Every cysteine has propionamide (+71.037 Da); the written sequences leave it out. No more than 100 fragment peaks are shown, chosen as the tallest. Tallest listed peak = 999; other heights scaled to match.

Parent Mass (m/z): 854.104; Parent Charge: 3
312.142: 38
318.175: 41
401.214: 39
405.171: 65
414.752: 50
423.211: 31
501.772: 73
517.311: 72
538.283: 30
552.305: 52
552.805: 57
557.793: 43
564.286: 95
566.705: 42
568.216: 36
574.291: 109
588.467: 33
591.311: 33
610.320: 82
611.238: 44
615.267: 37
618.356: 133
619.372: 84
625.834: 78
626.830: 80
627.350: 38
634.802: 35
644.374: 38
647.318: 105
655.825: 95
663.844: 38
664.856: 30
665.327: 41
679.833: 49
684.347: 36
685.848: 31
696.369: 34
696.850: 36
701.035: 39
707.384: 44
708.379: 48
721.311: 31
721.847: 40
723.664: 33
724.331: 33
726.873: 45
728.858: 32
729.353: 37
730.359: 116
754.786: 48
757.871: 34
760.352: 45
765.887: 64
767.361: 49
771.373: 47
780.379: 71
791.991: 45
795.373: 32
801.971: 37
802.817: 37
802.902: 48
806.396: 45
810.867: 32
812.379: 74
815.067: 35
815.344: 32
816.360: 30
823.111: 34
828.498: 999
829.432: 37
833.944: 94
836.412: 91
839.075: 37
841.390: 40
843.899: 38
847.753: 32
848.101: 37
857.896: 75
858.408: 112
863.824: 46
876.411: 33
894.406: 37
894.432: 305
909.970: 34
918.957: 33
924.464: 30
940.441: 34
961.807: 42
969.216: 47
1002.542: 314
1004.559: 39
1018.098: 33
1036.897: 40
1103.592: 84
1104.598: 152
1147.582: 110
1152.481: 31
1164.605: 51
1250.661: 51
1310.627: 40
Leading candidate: EEGSAHLAVPGVYFTCPLTGATLR, probability 0.90
PTMs: only the fixed ones | Source protein: UBX domain-containing protein 6 (UBXN6, Q9BZV1) | Species: Homo sapiens | Measured neutral mass: 2559.290 Da | Order not shown by the fragments: E1-H6, P10-V12, P17-L18, G20-R24
Explained peaks: y5 = 517.311, y6 = 618.356, y8 = 828.498, y8^2+ = 414.752, y9 = 1002.542, y9^2+ = 501.772, y10 = 1103.592, y10^2+ = 552.305, y11 = 1250.661, y11^2+ = 625.834, y15^2+ = 833.944, b6 = 611.238, b7 = 724.331, b8 = 795.373, b9 = 894.432, b12 = 1147.582, b12^2+ = 574.291, b13 = 1310.627, b13^2+ = 655.825, b14^2+ = 729.353, y17-18^2+ = 909.970, b9-18 = 876.411, b16-18^2+ = 857.896, precursor-18^3+ = 848.101, int(PGVYF) = 564.286, int(PGVYFT) = 665.327, y10^2+ isotope = 552.805

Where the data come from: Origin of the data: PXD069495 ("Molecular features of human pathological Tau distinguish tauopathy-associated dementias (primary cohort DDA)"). Taxon: Homo sapiens. Conditions of this sample: material: cerebral cortex; clinical group: Alzheimer disease; extract: sarkosyl-insoluble fraction. Protease: trypsin. The mass spectrometer was timsTOF Pro.